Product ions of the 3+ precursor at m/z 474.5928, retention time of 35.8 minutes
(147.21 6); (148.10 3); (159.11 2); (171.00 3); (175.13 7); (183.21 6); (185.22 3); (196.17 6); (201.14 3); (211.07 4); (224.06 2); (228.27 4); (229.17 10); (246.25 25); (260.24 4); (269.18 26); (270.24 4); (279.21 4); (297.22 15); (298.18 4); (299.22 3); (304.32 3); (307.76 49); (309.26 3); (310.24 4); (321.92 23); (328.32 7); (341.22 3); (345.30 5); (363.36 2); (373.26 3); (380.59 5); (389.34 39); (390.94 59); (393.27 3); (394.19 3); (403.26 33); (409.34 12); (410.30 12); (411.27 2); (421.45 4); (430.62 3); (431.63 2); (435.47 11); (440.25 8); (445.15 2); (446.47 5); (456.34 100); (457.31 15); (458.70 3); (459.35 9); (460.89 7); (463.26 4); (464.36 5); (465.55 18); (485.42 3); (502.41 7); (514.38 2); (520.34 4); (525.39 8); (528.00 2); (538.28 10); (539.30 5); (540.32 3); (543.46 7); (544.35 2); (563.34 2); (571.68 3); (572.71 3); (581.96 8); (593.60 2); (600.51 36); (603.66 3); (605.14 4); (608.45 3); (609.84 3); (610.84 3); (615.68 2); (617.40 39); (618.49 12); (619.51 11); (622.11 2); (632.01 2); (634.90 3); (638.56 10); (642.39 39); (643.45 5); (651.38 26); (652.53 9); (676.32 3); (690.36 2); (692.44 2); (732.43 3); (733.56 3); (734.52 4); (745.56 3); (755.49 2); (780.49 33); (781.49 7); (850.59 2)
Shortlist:
  ALRSDVYDELLK, very strong, 99%
PTMs: none; Formula: C63H104N16O21; Error: +0.3 ppm; Explained intensity: 34%; Bonds covered: 9 of 11; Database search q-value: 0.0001; Protein: Uncharacterized protein (Tb05.27M3.100, Q57Z82); Residues: 73-84; Precursor neutral mass: 1420.757 Da
Peak assignments:
  147.21 y1+
  260.24 y2+
  373.26 y3+
  502.41 y4+
  617.40 y5+
  780.49 y6+
  390.94 y6++
  440.25 y7++
  185.22 b2+
  341.22 b3+
  543.46 b5+
  642.39 b6+
  321.92 b6++
  403.26 b7++
  581.96 b10++
  638.56 b11++
  410.30 b4-H2O+
  544.35 b5+ isotope
  618.49 y5+ isotope
  643.45 b6+ isotope
  781.49 y6+ isotope

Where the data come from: This one is from Trypanosoma brucei brucei TREU927. Sample details: strain: TREU927; material: affinity-purified mitoribosomal small subunit assembly intermediate. The digesting enzyme was trypsin. The mass spectrometer used for acquisition was LTQ Orbitrap Elite. Fragment m/z values are accurate only to about 0.5.